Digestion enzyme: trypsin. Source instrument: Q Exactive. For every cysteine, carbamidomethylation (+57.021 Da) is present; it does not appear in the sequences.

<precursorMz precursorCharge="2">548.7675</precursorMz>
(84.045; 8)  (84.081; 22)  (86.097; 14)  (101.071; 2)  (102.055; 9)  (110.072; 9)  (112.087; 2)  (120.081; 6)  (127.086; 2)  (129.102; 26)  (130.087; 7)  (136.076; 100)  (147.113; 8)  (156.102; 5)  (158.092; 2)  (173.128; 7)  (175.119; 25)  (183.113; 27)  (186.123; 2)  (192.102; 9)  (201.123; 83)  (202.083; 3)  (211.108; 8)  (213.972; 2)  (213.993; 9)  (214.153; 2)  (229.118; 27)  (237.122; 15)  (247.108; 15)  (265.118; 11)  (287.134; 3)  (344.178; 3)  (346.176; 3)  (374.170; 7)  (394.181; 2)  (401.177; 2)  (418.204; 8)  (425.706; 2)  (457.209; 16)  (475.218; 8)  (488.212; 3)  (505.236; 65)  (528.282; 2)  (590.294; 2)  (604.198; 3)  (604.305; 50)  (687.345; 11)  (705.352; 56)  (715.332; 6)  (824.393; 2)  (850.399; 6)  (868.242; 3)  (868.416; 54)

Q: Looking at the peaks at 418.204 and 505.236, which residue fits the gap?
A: Taking the difference yields 87.032, in agreement with serine (S), residue mass 87.032.

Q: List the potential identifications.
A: EVYTVSNER
Conf.: 99%
Close rivals: none in contention

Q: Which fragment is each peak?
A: 84.05 (imm(E-H2O)), 102.06 (a1), 112.09 (imm(R-NH3)), 136.08 (imm(Y)), 158.09 (y1-NH3), 175.12 (y1), 201.12 (a2), 202.08 (internal SN), 211.11 (b2-H2O), 229.12 (b2), 237.12 (internal YT-CO), 247.11 (internal YT-H2O), 265.12 (internal YT), 287.13 (y2-NH3), 344.18 (y6-H2O^2), 374.17 (b3-H2O), 401.18 (y3-NH3), 418.20 (y3), 425.71 (y7-H2O^2), 475.22 (b4-H2O), 488.21 (y4-NH3), 505.24 (y4), 604.31 (y5), 687.35 (y6-H2O), 705.35 (y6), 850.40 (y7-H2O), 868.42 (y7)

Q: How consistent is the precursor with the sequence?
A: The theoretical value, m/z 548.7671, yields a relative error of +0.7 ppm.

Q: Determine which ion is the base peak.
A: Assignment for m/z 136.076: imm(Y), i.e. the immonium ion of tyrosine.